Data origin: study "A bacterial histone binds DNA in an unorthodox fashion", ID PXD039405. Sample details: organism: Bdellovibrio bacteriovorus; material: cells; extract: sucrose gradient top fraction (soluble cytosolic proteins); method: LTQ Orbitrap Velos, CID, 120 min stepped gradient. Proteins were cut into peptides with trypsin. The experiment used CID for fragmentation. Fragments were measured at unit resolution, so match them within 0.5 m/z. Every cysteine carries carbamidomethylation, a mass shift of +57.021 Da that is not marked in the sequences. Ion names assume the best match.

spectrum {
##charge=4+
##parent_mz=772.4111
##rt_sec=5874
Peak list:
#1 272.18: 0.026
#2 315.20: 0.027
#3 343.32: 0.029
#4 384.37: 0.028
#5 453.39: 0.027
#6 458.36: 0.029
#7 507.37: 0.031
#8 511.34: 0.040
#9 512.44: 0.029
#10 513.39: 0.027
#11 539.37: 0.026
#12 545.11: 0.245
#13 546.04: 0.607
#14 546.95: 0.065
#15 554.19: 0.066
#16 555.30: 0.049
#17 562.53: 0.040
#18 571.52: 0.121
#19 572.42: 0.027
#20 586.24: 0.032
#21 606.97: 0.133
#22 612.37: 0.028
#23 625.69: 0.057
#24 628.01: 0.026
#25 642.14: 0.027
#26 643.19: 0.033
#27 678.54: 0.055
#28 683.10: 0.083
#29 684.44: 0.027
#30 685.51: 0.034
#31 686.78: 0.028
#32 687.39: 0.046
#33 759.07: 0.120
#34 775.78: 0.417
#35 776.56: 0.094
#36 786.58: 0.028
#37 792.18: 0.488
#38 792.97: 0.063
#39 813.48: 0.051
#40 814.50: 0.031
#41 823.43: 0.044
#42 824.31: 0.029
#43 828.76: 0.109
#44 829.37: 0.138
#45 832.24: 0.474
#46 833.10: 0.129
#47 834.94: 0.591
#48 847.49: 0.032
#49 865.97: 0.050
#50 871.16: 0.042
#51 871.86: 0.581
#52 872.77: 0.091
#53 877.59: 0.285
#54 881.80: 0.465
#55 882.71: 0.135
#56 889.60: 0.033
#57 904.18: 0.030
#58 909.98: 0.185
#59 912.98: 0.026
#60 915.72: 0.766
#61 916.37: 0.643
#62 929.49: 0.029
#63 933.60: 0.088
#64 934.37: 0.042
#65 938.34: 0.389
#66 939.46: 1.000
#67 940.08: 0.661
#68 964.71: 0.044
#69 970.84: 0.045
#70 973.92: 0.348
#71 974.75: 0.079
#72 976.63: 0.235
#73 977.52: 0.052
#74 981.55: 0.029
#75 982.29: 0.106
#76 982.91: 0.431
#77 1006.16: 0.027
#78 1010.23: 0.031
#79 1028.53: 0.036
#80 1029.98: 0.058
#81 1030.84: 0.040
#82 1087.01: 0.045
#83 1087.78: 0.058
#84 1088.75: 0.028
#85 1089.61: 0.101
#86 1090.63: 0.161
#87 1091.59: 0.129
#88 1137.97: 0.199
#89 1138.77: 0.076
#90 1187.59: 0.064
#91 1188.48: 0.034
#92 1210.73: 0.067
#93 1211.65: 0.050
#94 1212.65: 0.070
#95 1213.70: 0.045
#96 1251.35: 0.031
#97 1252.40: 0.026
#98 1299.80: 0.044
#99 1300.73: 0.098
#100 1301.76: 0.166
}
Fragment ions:
ion	m/z
y5+	507.37
y9+	889.60
y10+ +S	976.63
y12+ +PH	1210.73
y15++ +PNK	775.78
y16++ +I	832.24
y17++ +V	881.80
y18++ +L	938.34
y19++ +A	973.92
y22++ +TNL	1137.97
y22+++	759.07
y23+++ +V	792.18
y24++ +Q	1251.35
y24+++	834.94
y25+++ +Q	877.59
y26+++ +D	915.72
y28+++ +EA	982.29
b3+ +AAE	272.18
b6+ +ADQ	586.24
b8+ +QV	813.48
b10+ +TN	1028.53
b11++ +L	571.52
b12+ +A	1212.65
b12++	606.97
b21-H2O++	1090.63
b18++ or y27+++	939.46
b8+ iso1	814.50
y10+ iso1	977.52
y12+ iso1	1211.65
b12+ iso1	1213.70
Suggested sequence: AAEADQQVTNLALVIPNKPHSSVPVGSSEK (confidence 99%)
Elemental formula: C133H220N38O46
Calculated monoisotopic mass: 3085.6044 Da
Precursor neutral mass: 3085.615 Da
Residues the ladder does not order: T9-N10, P16-K18, P19-H20, S22-V25, G26-K30